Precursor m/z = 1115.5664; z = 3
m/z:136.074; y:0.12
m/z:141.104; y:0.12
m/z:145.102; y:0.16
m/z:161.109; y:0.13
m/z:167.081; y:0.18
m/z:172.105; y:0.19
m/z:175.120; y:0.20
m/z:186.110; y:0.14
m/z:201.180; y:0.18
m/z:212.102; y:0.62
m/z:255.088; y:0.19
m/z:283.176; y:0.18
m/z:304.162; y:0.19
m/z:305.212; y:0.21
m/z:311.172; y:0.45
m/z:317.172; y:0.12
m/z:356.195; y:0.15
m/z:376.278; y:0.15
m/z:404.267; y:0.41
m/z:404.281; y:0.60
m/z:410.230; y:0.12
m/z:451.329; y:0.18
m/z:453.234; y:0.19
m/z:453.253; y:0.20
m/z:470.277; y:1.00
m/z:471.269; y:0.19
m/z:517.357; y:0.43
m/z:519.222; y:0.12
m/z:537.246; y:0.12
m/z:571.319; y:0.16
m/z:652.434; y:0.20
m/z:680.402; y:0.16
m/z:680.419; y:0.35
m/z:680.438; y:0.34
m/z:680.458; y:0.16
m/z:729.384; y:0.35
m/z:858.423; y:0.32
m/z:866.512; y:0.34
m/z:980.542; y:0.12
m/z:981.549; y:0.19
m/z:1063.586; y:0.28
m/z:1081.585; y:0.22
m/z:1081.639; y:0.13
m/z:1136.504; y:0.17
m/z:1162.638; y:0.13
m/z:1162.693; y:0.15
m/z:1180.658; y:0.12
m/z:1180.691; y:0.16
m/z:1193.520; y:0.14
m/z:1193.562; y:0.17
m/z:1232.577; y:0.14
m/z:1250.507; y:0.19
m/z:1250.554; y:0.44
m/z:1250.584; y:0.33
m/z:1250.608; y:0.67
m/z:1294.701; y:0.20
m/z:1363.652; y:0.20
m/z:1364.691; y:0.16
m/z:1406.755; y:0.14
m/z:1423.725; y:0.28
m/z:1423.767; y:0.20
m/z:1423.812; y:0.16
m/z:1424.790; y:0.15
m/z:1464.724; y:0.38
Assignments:
* 175.120 = y1 +R
* 470.277 = y4 +PPT
* 571.319 = y5 +T
* 729.384 = y7 +GT
* 858.423 = y8 +E
* 1136.504 = y10 +YD
* 1193.562 = y11 +G
* 1250.554 = y12 +G
* 1363.652 = y13 +I
* 1464.724 = y14 +T
* 404.281 = b1 +[iTRAQ8plex]-V
* 517.357 = b2 +L
* 680.438 = b3 +Y
* 866.512 = b4 +W
* 980.542 = b5 +N
* 1081.585 = b6 +T
* 1180.658 = b7 +V
* 1294.701 = b8 +N
* 1423.767 = b9 +E
* 356.195 = y3-NH3
* 453.253 = y4-NH3
* 1232.577 = y12-H2O
* 1063.586 = b6-H2O
* 1162.638 = b7-H2O
* 652.434 = a3
* 212.102 = int. PN
* 311.172 = int. PNV
* 136.074 = Imm-Y
* 305.212 = cleaved tag
Call: [iTRAQ8plex]-VLYWNTVNEPNVFTIGGYDEGTTPPTR
Probability: 0.99
PTMs: an iTRAQ 8-plex tag on the N-terminus
Chemical formula: C145[13C]7H226N37[15N]O47
Monoisotopic mass: 3343.6668 Da
Precursor error: +3.2 ppm
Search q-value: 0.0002
Stretches of unproven order: P10-F13, Y18-D19, G21-T22, P24-T26

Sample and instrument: The sample is from Arachis hypogaea. Sample details: run type: fraction series; material: shell; extract: high-pH reversed-phase peptide fraction; itraq channels: mixed treatment conditions. The sample was digested using trypsin. The peptides were measured on TripleTOF 5600.